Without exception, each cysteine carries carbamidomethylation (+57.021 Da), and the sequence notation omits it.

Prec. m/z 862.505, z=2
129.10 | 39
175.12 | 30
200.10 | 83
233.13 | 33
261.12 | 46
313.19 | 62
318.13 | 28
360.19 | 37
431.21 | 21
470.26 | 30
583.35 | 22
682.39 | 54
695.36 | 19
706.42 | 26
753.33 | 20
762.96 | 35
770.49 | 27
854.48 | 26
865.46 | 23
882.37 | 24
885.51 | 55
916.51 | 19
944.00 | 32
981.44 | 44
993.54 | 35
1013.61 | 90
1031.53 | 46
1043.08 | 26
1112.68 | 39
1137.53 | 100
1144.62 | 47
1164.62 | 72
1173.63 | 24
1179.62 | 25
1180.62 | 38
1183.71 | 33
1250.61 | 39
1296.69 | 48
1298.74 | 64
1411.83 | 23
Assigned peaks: y1 = 175.12; b2 = 200.10; b3 = 313.19; internal-QLLD = 470.26; y13^2 = 706.42; y14^2 = 762.96; y7 = 770.49; y8 = 885.51; y9 = 1013.61; y10 = 1112.68; y11 = 1183.71; y12 = 1298.74; y13 = 1411.83
Assignment: AQLLDAVKDANAIIIR
How sure: near certain, 99%
Molecular formula: C76H134N22O23
Monoisotopic mass: 1722.9992 Da
Bonds covered: 9 of 15
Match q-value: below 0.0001
Residues whose order the peaks leave open: A1-Q2, A10-I15
Another precursor seems to contribute: GTDTTIGVVEGMQFDR, 2+, precursor 863.41. Ions: y6 = 753.33; y7 = 882.37; y8 = 981.44; y10 = 1137.53; y11 = 1250.61

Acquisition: Peptides were produced with trypsin as the protease. The instrument in this experiment was Orbitrap Exploris 480; ions were fragmented by HCD.